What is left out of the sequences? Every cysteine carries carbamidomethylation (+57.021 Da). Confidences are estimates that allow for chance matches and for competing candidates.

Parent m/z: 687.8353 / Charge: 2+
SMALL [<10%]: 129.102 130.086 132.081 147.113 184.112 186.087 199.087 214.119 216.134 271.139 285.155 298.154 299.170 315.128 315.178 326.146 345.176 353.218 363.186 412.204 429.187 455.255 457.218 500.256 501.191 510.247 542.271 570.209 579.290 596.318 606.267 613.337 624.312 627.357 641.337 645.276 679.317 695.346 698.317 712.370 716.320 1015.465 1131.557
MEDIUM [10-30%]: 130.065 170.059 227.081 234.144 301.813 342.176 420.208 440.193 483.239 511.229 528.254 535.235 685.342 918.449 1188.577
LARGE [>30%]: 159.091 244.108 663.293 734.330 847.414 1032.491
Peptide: WGVNAIAGADGESK
Estimated probability: 99%
Modified residues: none | Formula: C59H91N17O21 | Matched intensity: 81% | Bond coverage: 13 of 13 | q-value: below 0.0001 | Protein: Amidase domain-containing protein (SMACR_07005, A0A8S8ZT19) | Residues: 544-557 | Organism: Sordaria macrospora | Termini: one end was not made by the enzyme
Labelled peaks:
mz,ion
734.330,y8
244.108,b2
847.414,y9
663.293,y7
1032.491,y11
159.091,W immonium
918.449,y10
420.208,y4
511.229,b5-NH3
234.144,y2
440.193,b4-NH3
1188.577,y13
342.176,int GVNA
535.235,y5
528.254,b5
1131.557,y12
299.170,int NAI
129.102,y1-H2O
606.267,y6
716.320,y8-H2O
1015.465,y11-NH3
624.312,b6-NH3
186.087,int NA
285.155,int VNA
214.119,int VN
271.139,int GVN
147.113,y1
641.337,b6
315.178,a3
216.134,y2-H2O
315.128,int AGAD
457.218,b4
679.317,precursor-NH3^2+
345.176,y3-H2O
712.370,b7
695.346,b7-NH3
130.086,y1-NH3
510.247,b5-H2O
645.276,y7-H2O
363.186,y3

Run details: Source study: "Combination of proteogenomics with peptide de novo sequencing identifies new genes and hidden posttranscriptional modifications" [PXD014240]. The sample comes from Sordaria macrospora. Sample details: strain: R19027 (wild type); genotype: wild type; genome: PRJNA391581; material: mycelium; time: 7 days; medium: BMM liquid medium; method: trypsin digestion, pH 8. Cleavage enzyme: trypsin.